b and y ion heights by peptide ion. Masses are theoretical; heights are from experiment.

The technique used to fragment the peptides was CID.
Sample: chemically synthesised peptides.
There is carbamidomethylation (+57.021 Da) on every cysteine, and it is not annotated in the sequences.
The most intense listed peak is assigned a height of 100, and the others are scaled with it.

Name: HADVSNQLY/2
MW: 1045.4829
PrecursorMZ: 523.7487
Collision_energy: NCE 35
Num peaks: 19
182.081 13 y1
209.103 1 b2
255.619 1 b5(2+)
295.165 8 y2
312.640 1 b6(2+)
324.130 1 b3
376.670 21 b7(2+)
423.199 5 b4
423.224 5 y3
433.212 100 b8(2+)
510.231 2 b5
537.267 1 y4
624.274 4 b6
624.299 4 y5
723.367 1 y6
752.332 35 b7
838.394 1 y7
865.416 33 b8
909.431 1 y8

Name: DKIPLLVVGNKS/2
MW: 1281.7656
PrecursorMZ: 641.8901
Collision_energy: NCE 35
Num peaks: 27
234.145 1 y2
244.129 9 b2
302.177 1 y6(2+)
348.188 1 y3
357.213 28 b3
390.255 1 b7(2+)
405.209 4 y4
415.261 1 y8(2+)
454.266 1 b4
463.787 1 y9(2+)
504.278 9 y5
520.329 3 y10(2+)
525.321 1 b10(2+)
567.350 2 b5
584.377 12 y11(2+)
589.369 3 b11(2+)
603.346 6 y6
680.434 5 b6
716.430 3 y7
779.503 10 b7
829.514 1 y8
878.571 7 b8
926.567 100 y9
935.592 1 b9
1039.651 12 y10
1049.635 2 b10
1177.730 1 b11

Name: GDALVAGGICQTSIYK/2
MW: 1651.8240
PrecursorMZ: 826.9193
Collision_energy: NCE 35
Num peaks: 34
244.093 2 b3
310.176 14 y2
357.177 7 b4
423.260 5 y3
456.245 22 b5
506.760 1 y8(2+)
510.292 19 y4
527.282 25 b6
535.271 1 y9(2+)
563.782 1 y10(2+)
584.304 12 b7
599.300 1 y11(2+)
611.340 10 y5
641.325 7 b8
648.834 7 y12(2+)
705.376 5 y13(2+)
739.398 8 y6
740.895 5 y14(2+)
754.409 25 b9
798.409 2 y15(2+)
899.429 49 y7
914.440 5 b10
1012.513 12 y8
1042.499 8 b11
1069.535 38 y9
1126.556 94 y10
1143.546 13 b12
1197.593 100 y11
1230.578 5 b13
1296.662 17 y12
1343.662 19 b14
1409.746 1 y13
1480.783 1 y14
1506.726 8 b15

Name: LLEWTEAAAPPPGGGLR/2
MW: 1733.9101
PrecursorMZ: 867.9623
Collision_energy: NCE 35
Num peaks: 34
288.203 1 y2
345.224 1 y3
356.218 1 b3
402.246 1 y4
411.235 1 y9(2+)
459.267 1 y5
482.272 1 y11(2+)
542.297 1 b4
556.320 1 y6
597.317 1 y13(2+)
643.345 1 b5
653.373 3 y7
690.357 1 y14(2+)
750.426 100 y8
754.878 1 y15(2+)
772.388 2 b6
811.420 1 y16(2+)
821.463 15 y9
843.425 4 b7
892.500 5 y10
914.462 9 b8
963.537 3 y11
985.499 53 b9
1082.552 2 b10
1092.580 1 y12
1179.604 1 b11
1193.627 1 y13
1276.657 1 b12
1333.679 1 b13
1379.707 1 y14
1390.700 1 b14
1447.722 1 b15
1508.749 1 y15
1560.806 1 b16

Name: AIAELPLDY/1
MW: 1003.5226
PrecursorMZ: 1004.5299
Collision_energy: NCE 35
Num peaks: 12
297.108 1 y2
385.208 6 b4
410.192 1 y3
498.292 18 b5
507.245 100 y4
595.345 5 b6
620.329 13 y5
708.429 10 b7
749.372 3 y6
820.409 5 y7
823.456 25 b8
933.493 1 y8

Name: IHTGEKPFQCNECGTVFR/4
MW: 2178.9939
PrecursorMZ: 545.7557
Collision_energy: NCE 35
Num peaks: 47
175.119 1 y1
205.113 1 b4(2+)
211.132 1 y3(2+)
222.790 1 b6(3+)
251.150 15 b2
261.655 2 y4(2+)
290.166 3 y5(2+)
304.164 1 b8(3+)
322.187 17 y2
333.682 3 b6(2+)
346.850 1 b9(3+)
352.198 4 b3
370.181 13 y6(2+)
382.208 1 b7(2+)
400.194 2 b10(3+)
409.219 1 b4
421.256 17 y3
434.703 3 y7(2+)
481.222 100 b12(3+)
491.724 1 y8(2+)
519.772 9 b9(2+)
522.303 8 y4
548.254 1 y13(3+)
553.573 2 b14(3+)
571.740 1 y9(2+)
579.325 32 y5
591.268 2 y14(3+)
599.787 11 b10(2+)
610.275 1 y15(3+)
620.279 7 b16(3+)
656.809 30 b11(2+)
666.357 1 b6
669.301 2 b17(3+)
689.644 1 y17(3+)
709.303 1 y11(2+)
721.330 81 b12(2+)
739.356 13 y6
757.829 1 y12(2+)
763.410 1 b7
801.345 10 b13(2+)
821.877 1 y13(2+)
829.856 3 b14(2+)
868.398 1 y7
880.380 4 b15(2+)
886.398 1 y14(2+)
910.478 1 b8
965.433 1 y16(2+)

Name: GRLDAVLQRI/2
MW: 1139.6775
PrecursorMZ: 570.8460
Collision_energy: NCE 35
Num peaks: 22
214.130 9 b2
257.143 1 b5(2+)
288.203 4 y2
306.677 1 b6(2+)
327.214 4 b3
350.229 1 y6(2+)
363.219 2 b7(2+)
416.262 10 y3
427.248 1 b8(2+)
442.241 100 b4
505.299 47 b9(2+)
513.278 10 b5
529.346 22 y4
542.335 6 y9(2+)
612.346 26 b6
628.414 15 y5
699.451 100 y6
725.430 25 b7
814.478 22 y7
853.489 20 b8
927.562 20 y8
1009.590 1 b9

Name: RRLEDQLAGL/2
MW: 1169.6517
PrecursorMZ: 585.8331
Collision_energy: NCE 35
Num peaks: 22
189.123 4 y2
260.160 6 y3
313.210 15 b2
335.685 41 b5(2+)
373.245 3 y4
399.714 17 b6(2+)
426.294 9 b3
456.257 22 b7(2+)
491.775 44 b8(2+)
501.303 37 y5
507.783 1 y9(2+)
520.286 26 b9(2+)
555.336 14 b4
616.330 1 y6
670.363 100 b5
745.373 1 y7
798.422 2 b6
858.457 1 y8
911.506 1 b7
982.543 1 b8
1014.558 1 y9
1039.564 1 b9

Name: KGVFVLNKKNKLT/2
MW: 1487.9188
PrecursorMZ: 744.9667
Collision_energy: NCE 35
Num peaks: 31
233.150 1 y2
285.192 1 b3
361.245 1 y3
366.242 1 y6(2+)
423.264 1 y7(2+)
432.261 3 b4
475.287 1 y4
479.806 1 y8(2+)
507.827 1 b9(2+)
529.340 1 y9(2+)
531.329 5 b5
564.848 6 b10(2+)
603.382 5 y5
628.896 36 b11(2+)
644.413 5 b6
652.408 2 y11(2+)
680.919 11 y12(2+)
685.438 100 b12(2+)
731.477 2 y6
758.456 2 b7
845.520 4 y7
886.551 6 b8
958.604 6 y8
1014.646 6 b9
1057.673 3 y9
1128.689 2 b10
1204.741 3 y10
1256.784 1 b11
1303.810 1 y11
1360.831 1 y12
1369.868 1 b12

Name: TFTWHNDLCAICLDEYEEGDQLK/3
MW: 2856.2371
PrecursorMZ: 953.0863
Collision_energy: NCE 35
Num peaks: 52
337.158 1 b5(2+)
345.177 9 y6(2+)
388.255 19 y3
394.180 2 b6(2+)
451.693 3 b7(2+)
491.230 3 y8(2+)
503.282 28 y4
508.235 7 b8(2+)
536.250 7 b4
560.304 47 y5
588.251 15 b9(2+)
613.265 23 y10(2+)
623.769 54 b10(2+)
669.807 9 y11(2+)
673.309 9 b5
680.311 41 b11(2+)
689.346 65 y6
749.822 23 y12(2+)
760.326 44 b12(2+)
787.352 22 b6
806.364 26 y13(2+)
816.869 38 b13(2+)
818.389 92 y7
841.883 21 y14(2+)
874.382 40 b14(2+)
921.898 71 y15(2+)
938.903 56 b15(2+)
978.440 9 y16(2+)
981.452 90 y8
1015.463 45 b8
1020.435 16 b16(2+)
1035.953 11 y17(2+)
1084.956 71 b17(2+)
1092.975 22 y18(2+)
1110.495 38 y9
1149.478 81 b18(2+)
1161.504 6 y19(2+)
1175.494 33 b9
1177.988 75 b19(2+)
1225.522 100 y10
1246.531 34 b10
1254.544 21 y20(2+)
1299.531 45 b21(2+)
1305.068 21 y21(2+)
1338.606 53 y11
1356.073 76 b22(2+)
1359.615 74 b11
1498.637 69 y12
1611.721 10 y13
1632.730 8 b13
1682.758 4 y14
1747.757 1 b14

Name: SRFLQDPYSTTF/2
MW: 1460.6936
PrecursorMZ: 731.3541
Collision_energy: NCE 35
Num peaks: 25
244.140 5 b2
267.134 30 y2
368.182 8 y3
374.193 1 b6(2+)
391.209 4 b3
422.719 2 b7(2+)
455.214 11 y4
504.251 21 b8(2+)
504.293 21 b4
547.767 12 b9(2+)
598.291 17 b10(2+)
618.277 14 y5
632.352 80 b5
648.815 90 b11(2+)
715.330 79 y6
747.378 100 b6
830.357 52 y7
844.431 6 b7
958.415 10 y8
1007.495 65 b8
1071.499 3 y9
1094.526 31 b9
1195.574 61 b10
1218.568 10 y10
1296.622 4 b11

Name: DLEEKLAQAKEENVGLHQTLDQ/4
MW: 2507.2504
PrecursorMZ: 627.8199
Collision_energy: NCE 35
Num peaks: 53
229.118 1 b2
262.103 4 y2
308.153 1 b5(2+)
358.161 1 b3
371.180 1 y6(2+)
375.187 1 y3
376.208 1 b10(3+)
400.213 1 b7(2+)
427.722 1 y7(2+)
456.233 1 y8(2+)
462.237 1 b12(3+)
464.243 1 b8(2+)
476.235 1 y4
487.203 1 b4
500.251 1 b13(3+)
504.255 1 y13(3+)
527.934 1 y14(3+)
533.274 2 b14(3+)
552.281 4 b15(3+)
562.788 2 y10(2+)
563.809 1 b10(2+)
570.620 1 y15(3+)
589.976 2 b16(3+)
594.299 1 y16(3+)
604.294 2 y5
615.298 5 b5
631.994 1 y17(3+)
674.692 1 y18(3+)
691.831 1 y12(2+)
692.851 1 b12(2+)
712.031 31 b19(3+)
728.383 2 b6
741.353 2 y6
749.725 100 b20(3+)
749.873 100 b13(2+)
760.720 3 y20(3+)
791.397 1 y14(2+)
798.415 1 y21(3+)
799.407 3 b14(2+)
799.420 3 b7
827.918 1 b15(2+)
854.437 1 y7
855.426 1 y15(2+)
884.460 1 b16(2+)
911.458 1 y8
927.478 1 b8
947.487 1 y17(2+)
952.989 1 b17(2+)
998.515 1 b9
1010.527 1 y9
1011.534 1 y18(2+)
1067.542 1 b19(2+)
1126.610 1 b10

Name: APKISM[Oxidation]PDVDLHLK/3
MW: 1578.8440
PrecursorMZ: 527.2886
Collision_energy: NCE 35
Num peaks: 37
169.097 5 b2
199.132 3 y3(2+)
249.158 1 b5(2+)
260.197 6 y2
297.192 5 b3
322.675 18 b6(2+)
362.721 18 y6(2+)
371.202 1 b7(2+)
397.256 11 y3
410.276 6 b4
420.235 2 y7(2+)
428.715 38 b8(2+)
468.761 100 y8(2+)
478.250 14 b9(2+)
497.308 11 b5
510.340 30 y4
535.763 2 b10(2+)
542.279 6 y9(2+)
585.795 9 y10(2+)
592.305 2 b11(2+)
625.367 46 y5
642.337 13 y11(2+)
644.344 51 b6
660.834 19 b12(2+)
706.384 32 y12(2+)
717.376 19 b13(2+)
724.435 32 y6
741.396 2 b7
754.911 16 y13(2+)
839.462 7 y7
856.423 13 b8
936.515 41 y8
955.492 1 b9
1070.519 1 b10
1083.550 1 y9
1170.582 1 y10
1183.603 1 b11

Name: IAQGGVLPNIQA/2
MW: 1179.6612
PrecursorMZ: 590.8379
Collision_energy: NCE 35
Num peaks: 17
218.114 6 y2
313.187 5 b3
331.198 7 y3
427.230 1 b5
526.298 91 b6
542.293 77 y5
639.382 100 b7
655.377 83 y6
736.435 1 b8
754.446 1 y7
811.467 1 y8
850.478 4 b9
868.489 4 y9
963.562 18 b10
996.547 1 y10
1067.584 1 y11
1091.621 1 b11